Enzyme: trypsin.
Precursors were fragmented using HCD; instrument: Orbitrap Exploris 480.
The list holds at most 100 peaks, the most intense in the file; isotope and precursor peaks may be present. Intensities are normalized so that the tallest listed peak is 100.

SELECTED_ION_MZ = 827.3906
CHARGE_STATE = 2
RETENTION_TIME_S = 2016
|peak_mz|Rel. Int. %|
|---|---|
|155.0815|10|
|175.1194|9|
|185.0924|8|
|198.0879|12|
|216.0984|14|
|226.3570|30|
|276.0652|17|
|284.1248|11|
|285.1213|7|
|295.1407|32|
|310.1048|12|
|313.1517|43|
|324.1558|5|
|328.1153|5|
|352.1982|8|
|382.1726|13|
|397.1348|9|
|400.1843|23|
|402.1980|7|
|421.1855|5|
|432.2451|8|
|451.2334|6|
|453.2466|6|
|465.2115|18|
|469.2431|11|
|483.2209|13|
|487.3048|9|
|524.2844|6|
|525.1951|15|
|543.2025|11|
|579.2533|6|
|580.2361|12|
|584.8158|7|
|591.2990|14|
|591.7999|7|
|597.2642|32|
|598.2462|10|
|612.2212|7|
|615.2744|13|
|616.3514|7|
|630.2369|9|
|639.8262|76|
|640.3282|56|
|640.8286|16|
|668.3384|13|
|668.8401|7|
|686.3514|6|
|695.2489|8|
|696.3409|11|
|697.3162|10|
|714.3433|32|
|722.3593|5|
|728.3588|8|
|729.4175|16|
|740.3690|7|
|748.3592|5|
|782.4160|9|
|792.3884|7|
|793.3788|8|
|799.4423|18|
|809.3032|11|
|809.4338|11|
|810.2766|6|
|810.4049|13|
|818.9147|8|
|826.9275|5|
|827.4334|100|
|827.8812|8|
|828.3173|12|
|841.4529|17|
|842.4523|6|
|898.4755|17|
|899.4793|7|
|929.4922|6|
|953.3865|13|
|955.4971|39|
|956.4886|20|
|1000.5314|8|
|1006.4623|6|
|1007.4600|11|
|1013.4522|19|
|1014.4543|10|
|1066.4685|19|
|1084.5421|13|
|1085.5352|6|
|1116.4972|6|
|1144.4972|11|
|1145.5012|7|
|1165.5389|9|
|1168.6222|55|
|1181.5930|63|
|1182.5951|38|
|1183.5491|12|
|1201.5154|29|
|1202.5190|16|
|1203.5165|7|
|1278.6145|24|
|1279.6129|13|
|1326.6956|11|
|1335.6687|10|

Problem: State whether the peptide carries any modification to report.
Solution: Yes. On the peptide: oxidation on M3.

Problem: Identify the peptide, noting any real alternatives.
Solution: NGM[+15.9949]GPPEGGPQEAQLR
How sure: 99%

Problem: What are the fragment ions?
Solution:
175.1194 y1
284.1248 int(PEG)
324.1558 int(PPE)
469.2431 y9-H2O^2
487.3048 y4
591.2990 y11^2
591.7999 y11^2 iso1
639.8262 y12^2
640.3282 y12^2 iso1
640.8286 y12^2 iso2
668.3384 y13^2
668.8401 y13^2 iso1
841.4529 y7
842.4523 y7 iso1
898.4755 y8
899.4793 y8 iso1
955.4971 y9
1084.5421 y10
1181.5930 y11
1182.5951 y11 iso1
1335.6687 y13

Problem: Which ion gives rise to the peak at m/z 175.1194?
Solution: m/z: 175.1194 | Ion: y1 | Description: the last residue (R), charge 1+

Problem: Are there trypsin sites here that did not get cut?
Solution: No missed sites.